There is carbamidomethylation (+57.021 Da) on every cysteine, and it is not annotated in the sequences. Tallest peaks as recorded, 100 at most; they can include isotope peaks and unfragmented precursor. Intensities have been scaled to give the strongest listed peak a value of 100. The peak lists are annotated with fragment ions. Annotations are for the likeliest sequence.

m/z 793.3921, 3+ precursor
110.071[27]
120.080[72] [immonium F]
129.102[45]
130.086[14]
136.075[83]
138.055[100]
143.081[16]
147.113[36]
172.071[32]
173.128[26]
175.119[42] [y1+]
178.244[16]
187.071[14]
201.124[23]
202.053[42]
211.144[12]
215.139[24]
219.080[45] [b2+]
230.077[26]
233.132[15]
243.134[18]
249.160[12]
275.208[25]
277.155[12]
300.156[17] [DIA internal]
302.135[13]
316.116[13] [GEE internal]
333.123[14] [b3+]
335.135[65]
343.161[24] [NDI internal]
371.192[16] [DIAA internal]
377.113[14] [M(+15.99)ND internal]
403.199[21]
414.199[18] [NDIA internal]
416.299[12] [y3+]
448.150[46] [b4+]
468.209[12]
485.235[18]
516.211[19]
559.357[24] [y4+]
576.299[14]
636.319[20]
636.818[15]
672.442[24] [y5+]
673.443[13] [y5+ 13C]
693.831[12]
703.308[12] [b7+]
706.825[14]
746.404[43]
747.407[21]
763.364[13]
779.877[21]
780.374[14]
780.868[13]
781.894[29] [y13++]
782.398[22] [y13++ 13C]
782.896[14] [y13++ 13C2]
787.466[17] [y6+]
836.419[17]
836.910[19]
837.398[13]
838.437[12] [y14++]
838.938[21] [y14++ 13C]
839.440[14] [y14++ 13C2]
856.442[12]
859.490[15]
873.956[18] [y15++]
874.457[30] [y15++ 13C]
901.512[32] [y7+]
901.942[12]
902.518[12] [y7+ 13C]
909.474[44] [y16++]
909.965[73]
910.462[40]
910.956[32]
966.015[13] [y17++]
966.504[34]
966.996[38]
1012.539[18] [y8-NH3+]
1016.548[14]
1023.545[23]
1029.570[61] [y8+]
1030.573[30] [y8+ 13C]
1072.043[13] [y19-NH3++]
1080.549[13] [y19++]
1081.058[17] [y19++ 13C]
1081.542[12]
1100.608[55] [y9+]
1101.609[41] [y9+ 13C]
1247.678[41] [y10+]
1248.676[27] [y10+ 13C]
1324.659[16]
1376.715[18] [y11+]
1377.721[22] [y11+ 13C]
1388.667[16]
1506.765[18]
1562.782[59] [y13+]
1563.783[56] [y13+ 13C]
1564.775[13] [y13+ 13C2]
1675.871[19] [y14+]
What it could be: {"AM(+15.99)NDIAAIGEEFAQNDIE(+14.02)LKR": 0.90}
PTMs: oxidation on M2 and methylation on E18
Calculated mass: 2377.1584 Da
Cleavages seen: 17 of 20
Precursor neutral mass: 2377.154 Da
Order taken from the database: A1-M2, G9-E10, L19-K20

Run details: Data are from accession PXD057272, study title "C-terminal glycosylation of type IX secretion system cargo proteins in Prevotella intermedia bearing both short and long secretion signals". Sample species: Prevotella intermedia ATCC 25611 = DSM 20706. Recorded for this sample: strain: ATCC 25611; medium: brain-heart infusion and tryptic soy broth with hemin, vitamin K and cysteine; time: 24 h growth. enzyme=trypsin. Analysis was carried out on Orbitrap Fusion Lumos.